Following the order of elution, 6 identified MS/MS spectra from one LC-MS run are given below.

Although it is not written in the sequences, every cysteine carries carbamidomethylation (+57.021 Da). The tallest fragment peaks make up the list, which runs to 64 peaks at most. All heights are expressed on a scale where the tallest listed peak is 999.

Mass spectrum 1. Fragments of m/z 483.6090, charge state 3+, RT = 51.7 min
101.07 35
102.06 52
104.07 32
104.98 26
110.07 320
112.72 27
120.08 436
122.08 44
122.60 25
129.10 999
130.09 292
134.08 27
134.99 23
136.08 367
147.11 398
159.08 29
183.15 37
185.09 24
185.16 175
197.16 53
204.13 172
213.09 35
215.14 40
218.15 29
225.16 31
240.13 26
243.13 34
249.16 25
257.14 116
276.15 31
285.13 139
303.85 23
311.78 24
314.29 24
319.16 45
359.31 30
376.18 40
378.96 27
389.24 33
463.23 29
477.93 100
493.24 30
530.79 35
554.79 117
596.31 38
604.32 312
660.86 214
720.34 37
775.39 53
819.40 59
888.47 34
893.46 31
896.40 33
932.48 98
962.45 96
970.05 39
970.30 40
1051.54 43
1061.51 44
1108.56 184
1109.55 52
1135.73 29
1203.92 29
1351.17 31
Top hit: KLVGYLDRN[Deamidated]LEK
P(correct): 99%
Other candidates: nothing close
Annotation: 129.10: y1-H2O; 147.11: y1; 136.08: Y immonium; 604.32: y10 2+; 130.09: y1-NH3; 660.86: y11 2+; 1108.56: y9; 554.79: y9 2+; 477.93: prec-NH3 3+; 775.39: y6; 102.06: E immonium; 1051.54: y8; 530.79: b9 2+; 888.47: y7; 389.24: y3; 276.15: y2; 225.16: b2-NH3

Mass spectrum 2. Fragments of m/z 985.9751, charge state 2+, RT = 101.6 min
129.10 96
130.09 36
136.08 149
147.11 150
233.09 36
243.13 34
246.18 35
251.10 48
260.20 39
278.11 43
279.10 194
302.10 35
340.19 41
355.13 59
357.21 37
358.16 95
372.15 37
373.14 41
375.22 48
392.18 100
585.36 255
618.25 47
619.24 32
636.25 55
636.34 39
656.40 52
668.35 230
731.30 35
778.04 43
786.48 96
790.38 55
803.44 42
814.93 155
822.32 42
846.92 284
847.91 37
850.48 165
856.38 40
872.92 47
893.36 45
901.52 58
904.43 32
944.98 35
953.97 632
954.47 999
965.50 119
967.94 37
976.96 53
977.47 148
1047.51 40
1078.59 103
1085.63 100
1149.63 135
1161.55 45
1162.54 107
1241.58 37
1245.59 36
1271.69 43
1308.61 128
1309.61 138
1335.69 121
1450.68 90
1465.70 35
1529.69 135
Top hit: YDIEDGEAIDSRSLM[Oxidation]IK
P(correct): 99%
Other candidates: nothing close
Annotation: 954.47: prec-CH4SO 2+ isotope; 953.97: prec-CH4SO 2+; 846.92: y15 2+; 668.35: y12 2+; 279.10: b2; 850.48: y7; 814.93: y15-CH4SO 2+; 147.11: y1; 136.08: Y immonium; 977.47: prec-NH3 2+; 1149.63: y10; 1335.69: y12; 965.50: y8; 1078.59: y9; 1085.63: y10-CH4SO; 392.18: b3; 129.10: y1-H2O; 786.48: y7-CH4SO; 790.38: y14 2+; 636.25: b5; 976.96: prec-H2O 2+; 251.10: a2; 618.25: b5-H2O; 893.36: b8; 1271.69: y12-CH4SO; 822.32: b7; 373.14: DGEA internal; 856.38: b15 2+; 260.20: y2; 130.09: y1-NH3; 302.10: EDG internal; 904.43: y16 2+

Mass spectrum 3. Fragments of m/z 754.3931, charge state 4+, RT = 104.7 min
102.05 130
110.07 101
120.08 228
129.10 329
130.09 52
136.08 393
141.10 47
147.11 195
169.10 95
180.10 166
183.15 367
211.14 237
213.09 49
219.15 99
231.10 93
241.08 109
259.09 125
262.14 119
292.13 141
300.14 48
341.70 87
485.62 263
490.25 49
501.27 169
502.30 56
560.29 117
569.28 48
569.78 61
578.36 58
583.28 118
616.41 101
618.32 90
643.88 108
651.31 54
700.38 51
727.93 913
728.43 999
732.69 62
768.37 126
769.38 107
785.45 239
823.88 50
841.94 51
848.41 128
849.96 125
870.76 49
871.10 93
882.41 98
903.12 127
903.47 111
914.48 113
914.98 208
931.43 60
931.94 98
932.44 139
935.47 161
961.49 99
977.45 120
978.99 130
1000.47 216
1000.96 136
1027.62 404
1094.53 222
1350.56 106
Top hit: PLPPPPTQTEEEEDPAMKPQSVLTRVK
P(correct): 99%
Other candidates: nothing close
Annotation: 728.43: y13 2+ isotope; 727.93: y13 2+; 1027.62: y9; 183.15: a2; 129.10: y1-H2O; 485.62: y13 3+; 785.45: y14 2+; 211.14: b2; 914.98: y16 2+ isotope; 147.11: y1; 935.47: y25 3+; 978.99: y17 2+; 102.05: E immonium; 903.12: y24 3+; 849.96: y15 2+; 914.48: y16 2+; 643.88: y11 2+; 616.41: y5; 871.10: y23 3+ isotope; 618.32: PPPPTQ internal; 578.36: y10 2+; 502.30: b5; 130.09: y1-NH3; 870.76: y23 3+; 300.14: PAM internal

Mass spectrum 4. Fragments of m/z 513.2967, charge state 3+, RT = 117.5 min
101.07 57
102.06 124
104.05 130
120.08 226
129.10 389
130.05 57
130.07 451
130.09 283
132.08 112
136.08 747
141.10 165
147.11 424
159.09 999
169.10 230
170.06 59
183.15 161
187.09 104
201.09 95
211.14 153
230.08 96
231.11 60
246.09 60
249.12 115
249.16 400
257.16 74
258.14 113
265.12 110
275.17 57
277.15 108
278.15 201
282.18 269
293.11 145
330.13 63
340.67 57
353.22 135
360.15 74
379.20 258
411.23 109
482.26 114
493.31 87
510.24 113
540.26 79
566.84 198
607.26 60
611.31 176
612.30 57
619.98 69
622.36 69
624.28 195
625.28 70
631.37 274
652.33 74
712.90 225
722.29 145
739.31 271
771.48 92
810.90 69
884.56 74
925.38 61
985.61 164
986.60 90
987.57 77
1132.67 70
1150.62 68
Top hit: IYEFTLQRIVQK
P(correct): 99%
Other candidates: nothing close
Annotation: 136.08: Y immonium; 147.11: y1; 249.16: a2; 129.10: y1-H2O; 130.09: y1-NH3; 631.37: y10 2+; 120.08: F immonium; 712.90: y11 2+; 566.84: y9 2+; 985.61: y8; 102.06: E immonium; 258.14: y2-NH3; 277.15: b2; 771.48: y6; 493.31: y8 2+; 884.56: y7; 257.16: y2-H2O; 1132.67: y9; 622.36: y10-H2O 2+; 275.17: y2; 101.07: Q immonium
Another precursor seems to contribute: APLAEEWDNMTMK/3 at m/z 512.57, with 169.10: b2; 278.15: y2; 282.18: b3; 353.22: b4; 379.20: y3; 482.26: b5; 611.31: b6; 624.28: y5; 739.31: y6

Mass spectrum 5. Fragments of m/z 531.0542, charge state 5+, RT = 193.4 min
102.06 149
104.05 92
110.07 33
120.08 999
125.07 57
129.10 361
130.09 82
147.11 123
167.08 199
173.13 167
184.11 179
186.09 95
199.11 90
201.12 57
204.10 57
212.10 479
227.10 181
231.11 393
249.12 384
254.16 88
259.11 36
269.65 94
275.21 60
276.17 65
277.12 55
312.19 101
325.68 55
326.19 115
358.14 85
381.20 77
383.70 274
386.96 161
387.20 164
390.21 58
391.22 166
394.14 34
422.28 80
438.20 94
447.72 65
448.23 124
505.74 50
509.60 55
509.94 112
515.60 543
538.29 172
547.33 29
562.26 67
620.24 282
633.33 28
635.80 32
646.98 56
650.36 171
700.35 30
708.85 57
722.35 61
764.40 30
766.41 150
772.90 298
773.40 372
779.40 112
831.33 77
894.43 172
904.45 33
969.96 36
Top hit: EFPNPEMFDPRHFLDEGGNFKK
P(correct): 90%
Other candidates: nothing close
Annotation: 120.08: F immonium; 515.60: y13 3+; 212.10: PN internal; 249.12: a2; 773.40: y13 2+ isotope; 129.10: y1-H2O; 772.90: y13 2+; 620.24: PEMFD internal; 227.10: PE internal; 184.11: PN-CO internal; 538.29: PRHF internal; 894.43: y8; 650.36: y6; 391.22: PRH internal; 102.06: a1; 147.11: y1; 779.40: y7; 438.20: PNPE internal; 104.05: M immonium; 199.11: PE-CO internal; 254.16: PR internal; 358.14: PEM internal; 130.09: y1-NH3; 422.28: y3; 381.20: y7-H2O 2+; 276.17: FK internal; 447.72: y8 2+; 275.21: y2; 390.21: y7 2+; 277.12: b2; 325.68: y6 2+; 259.11: b2-H2O; 394.14: MFD internal; 110.07: H immonium; 633.33: y6-NH3

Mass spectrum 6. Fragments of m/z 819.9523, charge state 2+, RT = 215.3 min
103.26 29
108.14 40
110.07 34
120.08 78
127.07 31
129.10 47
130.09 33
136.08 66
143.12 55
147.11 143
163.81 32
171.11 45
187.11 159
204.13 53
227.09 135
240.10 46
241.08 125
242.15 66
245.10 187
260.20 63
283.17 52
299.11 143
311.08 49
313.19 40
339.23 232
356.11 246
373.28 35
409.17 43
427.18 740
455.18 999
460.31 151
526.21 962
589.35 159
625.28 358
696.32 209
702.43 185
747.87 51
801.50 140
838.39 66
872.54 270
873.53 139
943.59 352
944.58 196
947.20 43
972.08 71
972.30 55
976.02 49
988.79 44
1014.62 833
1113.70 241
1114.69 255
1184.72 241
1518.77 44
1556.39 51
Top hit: [Gln->pyro-Glu]-QEDVAVAAAVLESLLK
P(correct): 99%
Other candidates: nothing close
Annotation: 455.18: b4; 526.21: b5; 1014.62: y10; 427.18: a4; 625.28: b6; 943.59: y9; 872.54: y8; 356.11: b3; 1184.72: y12; 1113.70: y11; 696.32: b7; 702.43: y6; 589.35: y5; 460.31: y4; 147.11: y1; 801.50: y7; 241.08: b2; 242.15: AVA internal; 838.39: b9; 260.20: y2; 143.12: VA-CO internal; 129.10: y1-H2O; 171.11: VA internal; 313.19: AVAA internal; 373.28: y3; 130.09: y1-NH3

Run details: The sample material stems from Homo sapiens. Recorded for this sample: method: Q Exactive, LC-MS/MS. Protein cleavage by trypsin. Peptide fragmentation: HCD.